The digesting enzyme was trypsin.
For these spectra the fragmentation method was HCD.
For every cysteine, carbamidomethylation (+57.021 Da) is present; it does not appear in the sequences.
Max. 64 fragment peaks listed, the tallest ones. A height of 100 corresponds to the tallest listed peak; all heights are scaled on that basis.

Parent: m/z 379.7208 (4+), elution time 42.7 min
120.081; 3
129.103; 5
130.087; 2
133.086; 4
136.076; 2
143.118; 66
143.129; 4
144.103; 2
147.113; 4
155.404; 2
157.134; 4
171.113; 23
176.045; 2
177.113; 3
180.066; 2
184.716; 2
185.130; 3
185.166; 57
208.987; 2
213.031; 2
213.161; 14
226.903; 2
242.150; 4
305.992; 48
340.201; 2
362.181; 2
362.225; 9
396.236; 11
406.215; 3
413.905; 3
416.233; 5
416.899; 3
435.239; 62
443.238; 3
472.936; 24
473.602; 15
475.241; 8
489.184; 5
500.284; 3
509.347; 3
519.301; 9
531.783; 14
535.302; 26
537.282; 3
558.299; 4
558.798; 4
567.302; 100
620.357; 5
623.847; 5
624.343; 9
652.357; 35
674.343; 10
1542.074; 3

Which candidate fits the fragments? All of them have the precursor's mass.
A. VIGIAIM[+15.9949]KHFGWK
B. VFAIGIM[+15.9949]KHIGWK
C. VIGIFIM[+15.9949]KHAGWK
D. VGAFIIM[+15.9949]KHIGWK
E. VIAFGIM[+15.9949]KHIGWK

It's A: VIGIAIM[+15.9949]KHFGWK.

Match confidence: confident
Labelled peaks: y1 147.113 | y4 537.282 | y5 674.343 | y7 2+ 475.241 | y8 2+ 531.783 | y9 2+ 567.302 | y10 2+ 623.847 | y10 3+ 416.233 | y11 2+ 652.357 | y11 3+ 435.239 | y12 3+ 472.936 | b2 213.161 | y1-H2O 129.103 | y1-NH3 130.087 | y9-CH4SO 2+ 535.302 | y11-CH4SO 2+ 620.357 | a2 185.166 | internal IG-CO 143.118 | internal IA-CO 157.134 | internal IG 171.113 | internal IA 185.130 | internal GIA 242.150 | immonium F 120.081